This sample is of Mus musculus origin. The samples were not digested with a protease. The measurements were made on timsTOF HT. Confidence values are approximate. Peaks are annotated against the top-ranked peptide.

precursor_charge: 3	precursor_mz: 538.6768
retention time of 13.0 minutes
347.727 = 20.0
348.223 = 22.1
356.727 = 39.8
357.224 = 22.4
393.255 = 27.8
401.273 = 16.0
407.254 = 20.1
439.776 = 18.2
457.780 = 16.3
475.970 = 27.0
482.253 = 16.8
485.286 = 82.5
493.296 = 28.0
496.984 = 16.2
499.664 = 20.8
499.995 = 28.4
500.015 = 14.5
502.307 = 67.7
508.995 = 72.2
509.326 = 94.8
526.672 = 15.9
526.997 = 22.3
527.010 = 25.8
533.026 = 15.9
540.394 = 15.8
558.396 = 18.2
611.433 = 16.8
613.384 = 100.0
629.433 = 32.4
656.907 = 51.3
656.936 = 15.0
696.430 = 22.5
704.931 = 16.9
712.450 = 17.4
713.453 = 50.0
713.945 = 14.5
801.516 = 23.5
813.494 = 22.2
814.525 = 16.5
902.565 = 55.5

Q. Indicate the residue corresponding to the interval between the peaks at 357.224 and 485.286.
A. The spacing of 128.062 matches glutamine (Q), whose residue mass is 128.059.

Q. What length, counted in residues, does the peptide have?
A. 15 residues.

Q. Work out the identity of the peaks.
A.
558.396  y5
629.433  y6 +A
801.516  y8 +TA
902.565  y9 +T
357.224  b3 +RSL
485.286  b4 +Q
613.384  b5 +K
712.450  b6 +V
356.727  b6^2
813.494  b7 +T
407.254  b7^2
457.780  b8^2 +T
493.296  b9^2 +A
656.907  b12^2 +AKK
713.453  b13^2 +L
347.727  b6-H2O^2
704.931  b13-NH3^2

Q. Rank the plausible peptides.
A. RSLQKVTTAAKKLVA
Estimated confidence: very strong, 99%

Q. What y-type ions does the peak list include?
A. y5, y6, y8 and y9.

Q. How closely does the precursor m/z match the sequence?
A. Theory gives m/z 538.6736; the error is then +6.0 ppm.